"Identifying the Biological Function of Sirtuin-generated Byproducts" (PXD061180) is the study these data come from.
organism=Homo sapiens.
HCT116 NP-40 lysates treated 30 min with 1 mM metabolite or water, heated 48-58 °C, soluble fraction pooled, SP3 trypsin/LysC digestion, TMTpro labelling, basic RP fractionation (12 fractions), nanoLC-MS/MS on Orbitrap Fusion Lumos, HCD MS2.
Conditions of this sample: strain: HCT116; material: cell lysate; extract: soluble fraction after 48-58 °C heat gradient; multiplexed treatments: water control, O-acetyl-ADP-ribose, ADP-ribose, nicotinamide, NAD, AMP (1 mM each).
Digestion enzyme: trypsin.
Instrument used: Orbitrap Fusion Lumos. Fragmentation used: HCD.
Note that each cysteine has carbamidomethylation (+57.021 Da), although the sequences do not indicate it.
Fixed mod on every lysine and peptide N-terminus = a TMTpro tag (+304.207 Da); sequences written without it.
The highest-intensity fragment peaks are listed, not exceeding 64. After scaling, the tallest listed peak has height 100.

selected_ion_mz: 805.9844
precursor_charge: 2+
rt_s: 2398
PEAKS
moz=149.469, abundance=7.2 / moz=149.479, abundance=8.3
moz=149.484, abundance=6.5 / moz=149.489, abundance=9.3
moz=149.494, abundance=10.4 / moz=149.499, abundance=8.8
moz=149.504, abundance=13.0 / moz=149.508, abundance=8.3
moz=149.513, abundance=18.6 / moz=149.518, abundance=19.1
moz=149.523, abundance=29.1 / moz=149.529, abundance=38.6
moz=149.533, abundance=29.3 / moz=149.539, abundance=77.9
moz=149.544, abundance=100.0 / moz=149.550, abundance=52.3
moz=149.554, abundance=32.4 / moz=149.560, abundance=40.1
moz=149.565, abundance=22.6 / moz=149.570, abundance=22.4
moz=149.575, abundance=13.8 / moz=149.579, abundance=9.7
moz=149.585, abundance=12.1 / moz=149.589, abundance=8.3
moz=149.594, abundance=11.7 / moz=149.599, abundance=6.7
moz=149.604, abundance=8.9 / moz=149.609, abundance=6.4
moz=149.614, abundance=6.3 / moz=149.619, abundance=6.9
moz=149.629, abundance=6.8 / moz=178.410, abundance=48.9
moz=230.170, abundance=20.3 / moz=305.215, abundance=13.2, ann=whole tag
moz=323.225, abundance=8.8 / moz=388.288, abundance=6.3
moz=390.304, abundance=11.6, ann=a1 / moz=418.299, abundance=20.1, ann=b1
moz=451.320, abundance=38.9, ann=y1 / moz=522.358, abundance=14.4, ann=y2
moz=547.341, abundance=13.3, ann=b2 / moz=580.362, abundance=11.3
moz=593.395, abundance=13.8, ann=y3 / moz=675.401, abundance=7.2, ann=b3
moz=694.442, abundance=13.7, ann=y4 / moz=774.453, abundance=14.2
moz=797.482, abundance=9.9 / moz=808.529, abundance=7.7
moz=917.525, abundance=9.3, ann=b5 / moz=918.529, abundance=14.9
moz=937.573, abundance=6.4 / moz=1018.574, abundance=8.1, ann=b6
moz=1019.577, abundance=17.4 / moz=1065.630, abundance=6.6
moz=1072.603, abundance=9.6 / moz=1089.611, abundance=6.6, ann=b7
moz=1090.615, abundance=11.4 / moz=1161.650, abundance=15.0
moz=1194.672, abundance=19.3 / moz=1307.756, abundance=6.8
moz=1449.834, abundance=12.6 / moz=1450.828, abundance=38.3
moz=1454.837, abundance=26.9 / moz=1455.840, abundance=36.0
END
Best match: IEQELTAAK (prob. 0.99)
Modified residues: only the fixed ones
Molecular formula: C59[13C]14H125N13[15N]4O22
Precursor error: +0.4 ppm
Intensity explained: 15%
Bond coverage: 7 of 8
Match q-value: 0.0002
Order not fixed by the main ion series: E4-L5